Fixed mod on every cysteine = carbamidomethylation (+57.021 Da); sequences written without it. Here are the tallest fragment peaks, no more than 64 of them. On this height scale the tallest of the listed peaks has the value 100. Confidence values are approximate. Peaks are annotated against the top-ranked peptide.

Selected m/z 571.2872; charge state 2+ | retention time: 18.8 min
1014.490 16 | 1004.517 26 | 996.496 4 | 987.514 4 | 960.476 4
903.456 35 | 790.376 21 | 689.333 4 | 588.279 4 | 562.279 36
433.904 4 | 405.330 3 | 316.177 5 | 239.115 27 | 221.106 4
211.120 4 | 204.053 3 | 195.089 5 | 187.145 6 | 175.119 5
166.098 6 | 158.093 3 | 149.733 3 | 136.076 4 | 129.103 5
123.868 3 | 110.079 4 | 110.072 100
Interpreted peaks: 175.119 (y1) | 588.279 (y4) | 689.333 (y5) | 790.376 (y6) | 903.456 (y7) | 1004.517 (y8) | 239.115 (b2) | 158.093 (y1-17) | 221.106 (b2-18) | 211.120 (a2) | 562.279 (precursor-18^2) | 110.072 (immonium H) | 136.076 (immonium Y)
Possible sequences:
- HTITTSYYR 99%
Mods: none; Molecular formula: C51H76N14O16; Cleavages seen: 6 of 8; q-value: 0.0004; Source protein: Ras-related protein Rab-10 (RAB10, P61026); Protein positions: 72-80; Protein's organism: Homo sapiens; Observed mass: 1140.560 Da

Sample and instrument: Sample species: Homo sapiens. The sample: material: brain tumor tissue; clinical group: meningioma. The proteins underwent trypsin digestion. The peptide ions were fragmented by HCD; the mass spectrometer was Q Exactive.